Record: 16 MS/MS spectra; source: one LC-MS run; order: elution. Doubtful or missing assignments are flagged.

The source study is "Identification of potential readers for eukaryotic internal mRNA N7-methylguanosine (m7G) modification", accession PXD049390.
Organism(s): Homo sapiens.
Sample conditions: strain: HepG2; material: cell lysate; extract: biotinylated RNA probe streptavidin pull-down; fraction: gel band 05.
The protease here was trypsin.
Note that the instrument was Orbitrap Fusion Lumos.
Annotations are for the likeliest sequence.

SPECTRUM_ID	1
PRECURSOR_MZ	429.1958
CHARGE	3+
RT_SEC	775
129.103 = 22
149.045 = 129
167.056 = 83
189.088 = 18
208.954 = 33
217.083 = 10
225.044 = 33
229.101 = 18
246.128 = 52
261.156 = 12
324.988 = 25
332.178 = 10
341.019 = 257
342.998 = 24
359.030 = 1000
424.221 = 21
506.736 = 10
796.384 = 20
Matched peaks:
| m/z | ion |
|---|---|
| 506.736 | y9++ |
| 129.103 | y1-H2O |
| 246.128 | a2 |
Matches:
#1 SWSTVTTEC[Carbamidomethyl]SK	60%

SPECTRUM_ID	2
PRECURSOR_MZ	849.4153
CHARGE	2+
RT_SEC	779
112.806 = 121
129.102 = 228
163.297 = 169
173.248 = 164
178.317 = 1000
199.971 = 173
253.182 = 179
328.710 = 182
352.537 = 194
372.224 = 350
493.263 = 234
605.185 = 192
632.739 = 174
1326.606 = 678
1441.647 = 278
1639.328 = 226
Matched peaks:
| m/z | ion |
|---|---|
| 493.263 | y5 |
| 1326.606 | y12 |
| 1441.647 | y13 +D |
| 372.224 | b3 +KKD |
| 129.102 | y1-H2O |
Matches:
#1 KKDPETYEVDSGTTK	60%

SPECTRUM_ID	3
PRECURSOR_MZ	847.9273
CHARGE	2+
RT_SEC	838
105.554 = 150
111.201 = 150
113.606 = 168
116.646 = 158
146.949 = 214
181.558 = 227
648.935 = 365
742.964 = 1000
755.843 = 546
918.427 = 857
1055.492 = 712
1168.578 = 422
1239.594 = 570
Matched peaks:
| m/z | ion |
|---|---|
| 918.427 | y8 |
| 1055.492 | y9 +H |
| 1168.578 | y10 +I |
| 1239.594 | y11 +A |
Matches:
#1 GVEAVAIHGGKDQEER	90%
Protein match: Probable ATP-dependent RNA helicase DDX41 (DDX41, Q9UJV9)

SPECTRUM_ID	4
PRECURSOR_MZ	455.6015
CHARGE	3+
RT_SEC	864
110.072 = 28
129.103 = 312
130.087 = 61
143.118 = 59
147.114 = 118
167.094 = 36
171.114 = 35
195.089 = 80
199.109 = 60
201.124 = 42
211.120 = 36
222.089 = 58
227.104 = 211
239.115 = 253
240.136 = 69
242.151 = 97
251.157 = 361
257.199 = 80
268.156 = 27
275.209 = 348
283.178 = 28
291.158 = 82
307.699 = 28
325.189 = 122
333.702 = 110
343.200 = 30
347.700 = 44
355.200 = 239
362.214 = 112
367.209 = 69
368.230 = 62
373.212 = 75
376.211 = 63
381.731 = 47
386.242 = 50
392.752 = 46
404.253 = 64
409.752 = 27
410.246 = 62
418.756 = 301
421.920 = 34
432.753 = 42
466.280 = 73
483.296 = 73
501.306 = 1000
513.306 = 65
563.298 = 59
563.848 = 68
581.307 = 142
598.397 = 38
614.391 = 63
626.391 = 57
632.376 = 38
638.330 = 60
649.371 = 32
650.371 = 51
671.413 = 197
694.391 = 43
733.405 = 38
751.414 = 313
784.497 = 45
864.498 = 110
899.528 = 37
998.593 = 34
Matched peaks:
| m/z | ion |
|---|---|
| 147.114 | y1 +K |
| 275.209 | y2 +K |
| 404.253 | y3 +E |
| 501.306 | y4 +P |
| 251.157 | y4++ |
| 614.391 | y5 +L |
| 307.699 | y5++ |
| 671.413 | y6 +G |
| 784.497 | y7 +L |
| 392.752 | y7++ |
| 899.528 | y8 +D |
| 998.593 | y9 +V |
| 563.848 | y10++ +K |
| 632.376 | y11++ +H |
| 421.920 | y11+++ |
| 239.115 | b2 +TH |
| 367.209 | b3 +K |
| 466.280 | b4 +V |
| 581.307 | b5 +D |
| 291.158 | b5++ |
| 694.391 | b6 +L |
| 347.700 | b6++ |
| 751.414 | b7 +G |
| 376.211 | b7++ |
| 864.498 | b8 +L |
| 432.753 | b8++ |
| 129.103 | y1-H2O |
| 130.087 | y1-NH3 |
| 257.199 | y2-H2O |
| 386.242 | y3-H2O |
| 483.296 | y4-H2O |
| 242.151 | y4-H2O++ |
| 563.298 | b5-H2O |
| 733.405 | b7-H2O |
| 211.120 | a2 |
| 143.118 | int LG-CO |
| 171.114 | int LG |
| 199.109 | int PE-CO |
| 227.104 | int PE |
| 343.200 | int KVD |
| 355.200 | int PEK |
| 110.072 | imm H |
Matches:
#1 THKVDLGLPEKK	99%
Protein match: Lysine-rich nucleolar protein 1 (KNOP1, Q1ED39)

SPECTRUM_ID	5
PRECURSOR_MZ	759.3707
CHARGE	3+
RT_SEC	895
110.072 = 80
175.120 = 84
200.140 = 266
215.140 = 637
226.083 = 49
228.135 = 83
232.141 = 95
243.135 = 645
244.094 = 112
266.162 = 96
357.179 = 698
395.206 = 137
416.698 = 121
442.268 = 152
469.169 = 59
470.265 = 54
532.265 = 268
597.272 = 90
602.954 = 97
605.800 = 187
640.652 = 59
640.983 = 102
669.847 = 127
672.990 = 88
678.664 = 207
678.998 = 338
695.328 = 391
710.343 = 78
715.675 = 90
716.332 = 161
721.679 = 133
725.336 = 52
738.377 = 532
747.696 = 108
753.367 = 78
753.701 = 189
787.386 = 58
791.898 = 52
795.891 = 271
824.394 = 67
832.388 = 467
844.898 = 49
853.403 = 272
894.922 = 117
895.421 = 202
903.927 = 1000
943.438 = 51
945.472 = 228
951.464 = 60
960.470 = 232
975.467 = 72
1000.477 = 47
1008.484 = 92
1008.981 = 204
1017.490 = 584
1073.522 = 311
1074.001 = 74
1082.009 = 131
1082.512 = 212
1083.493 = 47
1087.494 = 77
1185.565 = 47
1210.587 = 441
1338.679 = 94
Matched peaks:
| m/z | ion |
|---|---|
| 175.120 | y1 +R |
| 232.141 | y2 +G |
| 395.206 | y3 +Y |
| 532.265 | y4 +H |
| 695.328 | y5 +Y |
| 832.388 | y6 +H |
| 416.698 | y6++ |
| 945.472 | y7 +I |
| 1073.522 | y8 +Q |
| 1210.587 | y9 +H |
| 605.800 | y9++ |
| 1338.679 | y10 +K |
| 669.847 | y10++ |
| 738.377 | y11++ +H |
| 795.891 | y12++ +D |
| 853.403 | y13++ +D |
| 903.927 | y14++ +T |
| 960.470 | y15++ +I |
| 640.652 | y15+++ |
| 1017.490 | y16++ +N |
| 678.664 | y16+++ |
| 1082.009 | y17++ +E |
| 721.679 | y17+++ |
| 243.135 | b2 +LE |
| 357.179 | b3 +N |
| 470.265 | b4 +I |
| 844.898 | y13-NH3++ |
| 894.922 | y14-H2O++ |
| 895.421 | y14-NH3++ |
| 951.464 | y15-H2O++ |
| 1008.484 | y16-H2O++ |
| 1008.981 | y16-NH3++ |
| 1185.565 | b10-H2O |
| 215.140 | a2 |
| 442.268 | a4 |
| 753.367 | prec-H2O+++ |
| 753.701 | prec-NH3+++ |
| 200.140 | int NI-CO |
| 226.083 | int EN-H2O |
| 228.135 | int NI |
| 244.094 | int EN |
| 266.162 | int HK |
| 469.169 | int TDDH |
| 110.072 | imm H |
| 640.983 | y15+++ isotope |
| 678.998 | y16+++ isotope |
| 1082.512 | y17++ isotope |
Matches:
#1 LENITDDHKHQIHYHYGR	99%
Protein match: Interferon-induced protein with tetratricopeptide repeats 5 (IFIT5, Q13325)

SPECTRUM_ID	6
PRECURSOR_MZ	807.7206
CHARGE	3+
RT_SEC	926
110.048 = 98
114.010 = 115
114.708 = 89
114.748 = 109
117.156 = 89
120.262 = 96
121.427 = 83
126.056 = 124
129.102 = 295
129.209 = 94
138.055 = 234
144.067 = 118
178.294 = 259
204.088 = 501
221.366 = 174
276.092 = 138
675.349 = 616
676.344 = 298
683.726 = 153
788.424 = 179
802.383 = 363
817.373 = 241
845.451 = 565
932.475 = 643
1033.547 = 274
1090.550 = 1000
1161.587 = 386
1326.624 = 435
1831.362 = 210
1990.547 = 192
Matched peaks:
| m/z | ion |
|---|---|
| 675.349 | y6 |
| 788.424 | y7 +L |
| 845.451 | y8 +G |
| 932.475 | y9 +S |
| 1033.547 | y10 +T |
| 1090.550 | y11 +G |
| 1161.587 | y12 +A |
| 817.373 | b8 |
Matches:
#1 EGTTKGNEKEDAAGTSGLGELNSR	90%
Protein match: G patch domain-containing protein 4 (GPATCH4, Q5T3I0)

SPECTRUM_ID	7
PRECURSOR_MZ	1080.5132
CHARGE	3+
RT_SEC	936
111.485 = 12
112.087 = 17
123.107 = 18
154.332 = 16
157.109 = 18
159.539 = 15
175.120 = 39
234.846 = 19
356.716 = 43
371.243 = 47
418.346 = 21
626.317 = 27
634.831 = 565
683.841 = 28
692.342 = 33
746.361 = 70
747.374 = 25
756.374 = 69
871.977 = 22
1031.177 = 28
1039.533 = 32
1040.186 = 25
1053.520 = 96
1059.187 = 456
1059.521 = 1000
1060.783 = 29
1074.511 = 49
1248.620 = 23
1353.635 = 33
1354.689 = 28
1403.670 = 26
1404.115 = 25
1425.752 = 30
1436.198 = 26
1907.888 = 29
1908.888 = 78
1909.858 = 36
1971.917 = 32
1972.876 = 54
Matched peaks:
| m/z | ion |
|---|---|
| 175.120 | y1 +R |
| 371.243 | y3 +PV |
| 356.716 | y6++ +QGR |
| 634.831 | y12++ |
| 692.342 | y13++ +D |
| 756.374 | y15++ +GA |
| 746.361 | b6 |
| 1039.533 | b9 +PPV |
| 1971.917 | b18 |
| 157.109 | y1-H2O |
| 626.317 | y12-NH3++ |
| 747.374 | y15-H2O++ |
| 1907.888 | b18-CH4SO |
| 1059.187 | prec-CH4SO+++ |
| 1074.511 | prec-H2O+++ |
| 112.087 | imm R-NH3 |
| 1059.521 | prec-CH4SO+++ isotope |
Matches:
#1 RPQYSNPPVQGEVM[Oxidation]EGADNQGAGEQGRPVR	90%
Protein match: Y-box-binding protein 1 (YBX1, P67809)

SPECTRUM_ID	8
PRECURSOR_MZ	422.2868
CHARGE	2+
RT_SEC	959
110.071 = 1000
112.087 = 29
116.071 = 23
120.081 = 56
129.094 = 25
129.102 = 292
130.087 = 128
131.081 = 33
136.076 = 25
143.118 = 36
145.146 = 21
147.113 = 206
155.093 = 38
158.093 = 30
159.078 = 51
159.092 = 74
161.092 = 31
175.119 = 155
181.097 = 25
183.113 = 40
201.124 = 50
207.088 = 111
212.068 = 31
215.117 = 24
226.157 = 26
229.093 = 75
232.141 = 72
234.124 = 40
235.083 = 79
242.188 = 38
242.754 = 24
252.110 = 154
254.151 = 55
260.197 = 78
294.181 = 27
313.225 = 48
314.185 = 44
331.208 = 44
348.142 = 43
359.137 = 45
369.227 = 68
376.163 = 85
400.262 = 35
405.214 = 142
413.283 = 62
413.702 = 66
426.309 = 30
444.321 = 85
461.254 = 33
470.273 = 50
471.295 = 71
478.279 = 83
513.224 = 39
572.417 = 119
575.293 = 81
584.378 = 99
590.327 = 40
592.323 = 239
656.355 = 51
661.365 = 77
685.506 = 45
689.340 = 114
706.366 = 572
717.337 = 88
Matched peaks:
| m/z | ion |
|---|---|
| 147.113 | y1 +K |
| 260.197 | y2 +L |
| 444.321 | y4 +AI |
| 572.417 | y5 +K |
| 685.506 | y6 +I |
| 159.078 | b2 +GT |
| 400.262 | b4 +IK |
| 471.295 | b5 +A |
| 584.378 | b6 +I |
| 129.102 | y1-H2O |
| 130.087 | y1-NH3 |
| 242.188 | y2-H2O |
| 426.309 | y4-H2O |
| 254.151 | b3-H2O |
| 131.081 | a2 |
| 413.283 | prec-H2O++ |
Matches:
#1 GTIKAILK	99%
Protein match: Cell growth-regulating nucleolar protein (LYAR, Q9NX58)

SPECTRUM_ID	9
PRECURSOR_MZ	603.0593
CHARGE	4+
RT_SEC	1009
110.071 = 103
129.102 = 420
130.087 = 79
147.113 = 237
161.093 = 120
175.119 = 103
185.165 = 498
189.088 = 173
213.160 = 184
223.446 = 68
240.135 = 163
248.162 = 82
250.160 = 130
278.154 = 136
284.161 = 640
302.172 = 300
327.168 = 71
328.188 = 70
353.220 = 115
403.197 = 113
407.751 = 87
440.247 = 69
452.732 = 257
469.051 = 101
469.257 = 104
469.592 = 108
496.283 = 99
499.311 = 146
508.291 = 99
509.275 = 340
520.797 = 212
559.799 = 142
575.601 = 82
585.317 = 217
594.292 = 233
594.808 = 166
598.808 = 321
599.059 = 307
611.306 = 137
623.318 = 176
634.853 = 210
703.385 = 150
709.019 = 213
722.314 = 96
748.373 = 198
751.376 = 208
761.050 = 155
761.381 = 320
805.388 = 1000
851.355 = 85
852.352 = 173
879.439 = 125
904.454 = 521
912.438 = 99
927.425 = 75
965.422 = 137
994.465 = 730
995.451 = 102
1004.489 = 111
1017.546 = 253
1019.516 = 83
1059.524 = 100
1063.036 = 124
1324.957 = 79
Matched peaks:
| m/z | ion |
|---|---|
| 175.119 | y1 +R |
| 499.311 | y4 +PAR |
| 250.160 | y4++ |
| 407.751 | y7++ +TTL |
| 520.797 | y9++ +PE |
| 585.317 | y10++ +E |
| 634.853 | y11++ +V |
| 703.385 | y12++ +H |
| 469.257 | y12+++ |
| 912.438 | y15++ +C[Carbamidomethyl]EE |
| 1019.516 | y17++ +TL |
| 1063.036 | y18++ +S |
| 709.019 | y18+++ |
| 761.050 | y20+++ +GV |
| 1004.489 | b9 |
| 598.808 | prec-NH3++++ |
| 110.071 | imm H |
| 469.592 | y12+++ isotope |
| 599.059 | prec-NH3++++ isotope |
| 761.381 | y20+++ isotope |
Matches:
#1 KGVSTLC[Carbamidomethyl]EEHVEPETTLPARR	99%
Protein match: Lysine-rich nucleolar protein 1 (KNOP1, Q1ED39)
Apparently also in the isolation window: STLVGHDTFTK [z=2] - y1 147.113, b2 189.088, y2 248.162, b3 302.172, y5 611.306, y7 805.388, y8 904.454, y9 1017.546

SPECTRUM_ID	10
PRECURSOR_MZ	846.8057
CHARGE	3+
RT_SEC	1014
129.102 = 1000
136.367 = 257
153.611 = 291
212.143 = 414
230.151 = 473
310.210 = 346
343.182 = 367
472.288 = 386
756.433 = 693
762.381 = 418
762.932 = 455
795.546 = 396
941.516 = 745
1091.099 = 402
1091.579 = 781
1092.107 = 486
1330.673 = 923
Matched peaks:
| m/z | ion |
|---|---|
| 472.288 | y4 |
| 756.433 | y7 +GIN |
| 941.516 | y9 +GQ |
| 1330.673 | y12 +PEY |
| 230.151 | b2 +KT |
| 795.546 | b7 |
| 310.210 | int PIV |
Matches:
#1 KTKPIVKPQTSPEYGQGINPISR	90%
Protein match: Double-stranded RNA-binding protein Staufen homolog 1 (STAU1, O95793)

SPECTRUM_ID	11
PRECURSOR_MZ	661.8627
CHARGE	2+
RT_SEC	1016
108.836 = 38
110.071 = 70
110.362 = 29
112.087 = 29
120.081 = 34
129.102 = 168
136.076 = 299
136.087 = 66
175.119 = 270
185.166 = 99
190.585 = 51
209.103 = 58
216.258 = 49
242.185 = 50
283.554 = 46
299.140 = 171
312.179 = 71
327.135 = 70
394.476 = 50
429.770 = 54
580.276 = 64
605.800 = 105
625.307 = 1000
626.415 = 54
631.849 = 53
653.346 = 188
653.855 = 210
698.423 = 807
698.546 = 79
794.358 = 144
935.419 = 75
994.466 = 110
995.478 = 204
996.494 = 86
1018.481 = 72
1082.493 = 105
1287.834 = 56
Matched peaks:
| m/z | ion |
|---|---|
| 175.119 | y1 +R |
| 625.307 | y5 |
| 698.423 | b6 |
| 653.346 | prec-NH3++ |
| 110.071 | imm H |
| 112.087 | imm R-NH3 |
Matches:
#1 RLLSLDPSHER	60%

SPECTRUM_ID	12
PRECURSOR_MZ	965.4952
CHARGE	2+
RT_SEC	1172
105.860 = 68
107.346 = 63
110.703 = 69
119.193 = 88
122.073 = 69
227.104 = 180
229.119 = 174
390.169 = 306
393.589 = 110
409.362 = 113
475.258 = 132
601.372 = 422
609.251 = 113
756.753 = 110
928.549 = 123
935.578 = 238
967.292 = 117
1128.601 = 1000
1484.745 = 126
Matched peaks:
| m/z | ion |
|---|---|
| 601.372 | y6 |
| 1128.601 | y11 |
| 229.119 | b2 +VE |
| 227.104 | int PE |
| 390.169 | int PEY |
Matches:
#1 VEAPEYIPISDDPKASAK	60%

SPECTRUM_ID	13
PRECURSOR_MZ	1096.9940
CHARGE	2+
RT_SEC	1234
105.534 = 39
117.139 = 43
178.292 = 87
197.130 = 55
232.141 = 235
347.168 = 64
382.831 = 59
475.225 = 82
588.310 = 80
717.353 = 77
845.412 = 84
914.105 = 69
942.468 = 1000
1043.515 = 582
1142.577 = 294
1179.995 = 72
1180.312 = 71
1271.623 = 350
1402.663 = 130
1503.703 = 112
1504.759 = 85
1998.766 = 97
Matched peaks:
| m/z | ion |
|---|---|
| 232.141 | y2 +GR |
| 347.168 | y3 +D |
| 475.225 | y4 +Q |
| 588.310 | y5 +I |
| 717.353 | y6 +E |
| 845.412 | y8 +GA |
| 942.468 | y9 +P |
| 1043.515 | y10 +T |
| 1142.577 | y11 +V |
| 1271.623 | y12 +E |
| 1402.663 | y13 +M |
| 1503.703 | y14 +T |
| 197.130 | b2-H2O |
Matches:
#1 ITAEDC[Carbamidomethyl]TMEVTPGAEIQDGR	99%
Protein match: Pre-mRNA 3'-end-processing factor FIP1 (FIP1L1, Q6UN15)

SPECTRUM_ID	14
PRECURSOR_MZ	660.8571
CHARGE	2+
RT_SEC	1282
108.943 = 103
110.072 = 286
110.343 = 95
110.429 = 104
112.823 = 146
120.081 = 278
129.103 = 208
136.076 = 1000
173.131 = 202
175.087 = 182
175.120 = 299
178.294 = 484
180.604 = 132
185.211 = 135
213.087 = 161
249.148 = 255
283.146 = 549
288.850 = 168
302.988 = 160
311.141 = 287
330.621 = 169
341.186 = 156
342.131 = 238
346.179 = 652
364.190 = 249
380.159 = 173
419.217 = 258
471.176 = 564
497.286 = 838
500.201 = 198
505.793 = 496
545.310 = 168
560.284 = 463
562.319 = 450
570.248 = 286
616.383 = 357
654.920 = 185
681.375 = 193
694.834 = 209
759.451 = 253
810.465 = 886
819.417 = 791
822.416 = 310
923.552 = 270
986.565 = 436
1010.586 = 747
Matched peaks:
| m/z | ion |
|---|---|
| 175.120 | y1 +R |
| 616.383 | y5 |
| 810.465 | y7 +GH |
| 923.552 | y8 +L |
| 1010.586 | y9 +S |
| 505.793 | y9++ |
| 311.141 | b2 +FY |
| 497.286 | y9-NH3++ |
| 380.159 | b3-H2O |
| 283.146 | a2 |
| 346.179 | int YSL-H2O |
| 364.190 | int YSL |
| 110.072 | imm H |
| 120.081 | imm F |
| 136.076 | imm Y |
Matches:
#1 FYSLGHLSIQR	99%
Protein match: Vang-like protein 1 (VANGL1, Q8TAA9)

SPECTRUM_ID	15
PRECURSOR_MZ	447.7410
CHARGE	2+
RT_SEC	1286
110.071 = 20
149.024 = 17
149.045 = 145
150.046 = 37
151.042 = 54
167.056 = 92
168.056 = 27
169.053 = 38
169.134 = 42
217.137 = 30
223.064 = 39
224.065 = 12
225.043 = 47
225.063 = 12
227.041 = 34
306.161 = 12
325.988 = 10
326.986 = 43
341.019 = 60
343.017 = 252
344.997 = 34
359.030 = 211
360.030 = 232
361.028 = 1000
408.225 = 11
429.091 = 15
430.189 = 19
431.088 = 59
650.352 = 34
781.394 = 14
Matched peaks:
| m/z | ion |
|---|---|
| 408.225 | y3 +NFK |
| 650.352 | y5 +LE |
| 781.394 | y6 +M |
| 217.137 | a2 |
Matches:
#1 LMLENFK	90%
Protein match: TATA box-binding protein-associated factor RNA polymerase I subunit C (TAF1C, Q15572)

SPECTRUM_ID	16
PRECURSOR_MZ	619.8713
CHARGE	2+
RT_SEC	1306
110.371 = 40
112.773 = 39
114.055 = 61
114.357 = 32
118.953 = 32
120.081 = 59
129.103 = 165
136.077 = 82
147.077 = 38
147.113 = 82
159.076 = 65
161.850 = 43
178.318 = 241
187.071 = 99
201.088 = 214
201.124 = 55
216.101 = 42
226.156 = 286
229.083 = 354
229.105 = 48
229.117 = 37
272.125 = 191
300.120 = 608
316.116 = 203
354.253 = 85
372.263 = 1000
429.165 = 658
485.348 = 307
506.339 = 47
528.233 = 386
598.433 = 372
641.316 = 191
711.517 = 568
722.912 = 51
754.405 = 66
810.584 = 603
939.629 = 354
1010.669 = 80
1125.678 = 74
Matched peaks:
| m/z | ion |
|---|---|
| 147.113 | y1 +K |
| 372.263 | y3 +PK |
| 485.348 | y4 +L |
| 598.433 | y5 +I |
| 711.517 | y6 +I |
| 810.584 | y7 +V |
| 939.629 | y8 +E |
| 1010.669 | y9 +A |
| 114.055 | b1 +[Acetyl]-A |
| 229.083 | b2 +D |
| 300.120 | b3 +A |
| 429.165 | b4 +E |
| 528.233 | b5 +V |
| 641.316 | b6 +I |
| 754.405 | b7 +I |
| 129.103 | y1-H2O |
| 354.253 | y3-H2O |
| 201.088 | a2 |
| 272.125 | a3 |
| 159.076 | int DA-CO |
| 187.071 | int DA |
| 226.156 | int PK |
| 316.116 | int DAE |
Matches:
#1 [Acetyl]-ADAEVIILPKK	99%
Protein match: H/ACA ribonucleoprotein complex subunit DKC1 (DKC1, O60832)